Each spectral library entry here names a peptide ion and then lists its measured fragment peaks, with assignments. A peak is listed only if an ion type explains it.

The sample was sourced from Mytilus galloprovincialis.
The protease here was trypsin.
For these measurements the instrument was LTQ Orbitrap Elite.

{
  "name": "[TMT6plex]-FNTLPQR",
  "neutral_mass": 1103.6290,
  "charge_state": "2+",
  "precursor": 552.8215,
  "Mz": [230.170, 592.329, 383.204, 175.119, 1104.638, 705.414, 491.282, 400.231, 564.335, 728.406, 677.420, 377.239, 286.151, 513.313, 349.244, 158.092, 120.081, 112.087],
  "intensity": [100, 77, 58, 51, 49, 41, 32, 21, 19, 16, 15, 12, 12, 11, 10, 7, 7, 7],
  "label": ["cleaved tag", "b3+", "y3-NH3+", "y1+", "precursor+", "b4+", "b2+", "y3+", "a3+", "y6+", "a4+", "b1+", "y2-NH3+", "y4+", "a1+", "y1-NH3+", "imm F", "imm R-NH3"]
}
Confidence: 99%